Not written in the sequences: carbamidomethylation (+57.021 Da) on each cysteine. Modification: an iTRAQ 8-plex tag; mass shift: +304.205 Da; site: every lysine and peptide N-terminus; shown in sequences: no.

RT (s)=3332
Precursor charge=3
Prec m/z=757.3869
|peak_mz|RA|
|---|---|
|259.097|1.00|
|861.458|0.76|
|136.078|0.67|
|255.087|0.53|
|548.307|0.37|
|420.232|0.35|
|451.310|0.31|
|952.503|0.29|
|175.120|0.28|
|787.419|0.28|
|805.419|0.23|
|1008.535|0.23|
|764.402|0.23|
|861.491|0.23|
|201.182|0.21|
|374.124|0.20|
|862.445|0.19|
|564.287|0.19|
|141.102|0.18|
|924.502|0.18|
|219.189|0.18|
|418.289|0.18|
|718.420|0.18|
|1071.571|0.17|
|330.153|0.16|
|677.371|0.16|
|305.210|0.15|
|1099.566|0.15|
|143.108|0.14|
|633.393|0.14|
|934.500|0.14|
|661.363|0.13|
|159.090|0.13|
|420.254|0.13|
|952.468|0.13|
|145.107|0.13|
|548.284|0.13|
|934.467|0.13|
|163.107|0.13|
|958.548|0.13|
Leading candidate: DQIGSFFYFPSLNFQR
Confidence: confident, 99%
PTMs: only the fixed ones; Theoretical neutral mass: 2269.1475 Da; Precursor mass error: -3.8 ppm; Bonds covered: 10 of 15; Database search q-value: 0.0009; Residues whose order the peaks leave open: I3-F6, N13-Q15
Fragment annotation: 175.120 y1; 564.287 y4; 677.371 y5; 764.402 y6; 861.458 y7; 1008.535 y8; 420.232 b1; 548.307 b2; 952.503 b6; 1099.566 b7; 787.419 b5-18; 934.500 b6-18; 633.393 a3; 924.502 a6; 1071.571 a7; 136.078 imm Y; 305.210 whole tag

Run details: The sample was obtained from Arachis hypogaea. Digestion protease: trypsin. The instrument in this experiment was TripleTOF 5600.